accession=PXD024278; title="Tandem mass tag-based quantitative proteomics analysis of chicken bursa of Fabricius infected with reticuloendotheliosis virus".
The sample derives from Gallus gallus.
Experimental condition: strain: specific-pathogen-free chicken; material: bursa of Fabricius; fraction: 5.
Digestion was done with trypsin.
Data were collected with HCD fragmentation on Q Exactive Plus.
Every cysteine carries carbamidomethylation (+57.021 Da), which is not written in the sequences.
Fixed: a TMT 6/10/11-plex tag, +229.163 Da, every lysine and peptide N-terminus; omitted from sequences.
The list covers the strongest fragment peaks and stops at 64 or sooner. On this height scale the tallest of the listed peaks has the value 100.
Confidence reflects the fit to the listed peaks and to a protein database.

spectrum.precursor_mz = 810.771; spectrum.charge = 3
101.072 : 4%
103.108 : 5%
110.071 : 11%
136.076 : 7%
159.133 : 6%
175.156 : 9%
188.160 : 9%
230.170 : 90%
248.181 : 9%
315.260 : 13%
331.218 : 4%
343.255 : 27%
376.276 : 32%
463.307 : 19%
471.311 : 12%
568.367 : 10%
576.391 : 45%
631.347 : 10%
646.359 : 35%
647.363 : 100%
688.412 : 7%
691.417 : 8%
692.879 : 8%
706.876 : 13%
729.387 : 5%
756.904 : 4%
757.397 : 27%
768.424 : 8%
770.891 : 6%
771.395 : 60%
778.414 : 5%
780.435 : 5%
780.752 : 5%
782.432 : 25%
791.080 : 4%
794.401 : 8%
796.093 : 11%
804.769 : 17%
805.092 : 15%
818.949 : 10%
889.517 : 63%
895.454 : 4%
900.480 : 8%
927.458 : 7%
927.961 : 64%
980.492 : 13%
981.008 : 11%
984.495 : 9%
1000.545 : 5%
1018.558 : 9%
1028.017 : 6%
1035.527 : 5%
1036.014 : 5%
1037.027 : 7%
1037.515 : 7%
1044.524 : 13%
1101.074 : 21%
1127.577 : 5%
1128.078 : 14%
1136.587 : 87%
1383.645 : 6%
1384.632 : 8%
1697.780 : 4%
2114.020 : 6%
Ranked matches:
* LQCYTCKEPTDISK: 0.99
Monoisotopic mass: 2429.2903 Da; Bonds covered: 12 of 13; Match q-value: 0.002; Source protein: Snake toxin/toxin-like domain-containing protein (LOC101747868, A0A1L1RJC1); Protein's organism: Gallus gallus; Specificity: one end was not made by the enzyme
Marked peaks: imm Q 101.072, imm Y 136.076, intact tag 230.170, a1 315.260, b1 343.255, y1 376.276, y2 463.307, b2 471.311, y3 576.391, b3 631.347, y8++ 688.412, y4 691.417, b7++ 706.876, y9++ 768.424, b8++ 771.395, b4 794.401, p-H2O+++ 804.769, p-NH3+++ 805.092, y10++ 818.949, y6 889.517, b5 895.454, y11++ 900.480, b11++ 927.961, y12++ 980.492, b12++ 984.495, y7-H2O 1000.545, y7 1018.558, b13++ 1028.017, y13-H2O++ 1035.527, y13-NH3++ 1036.014, y13++ 1044.524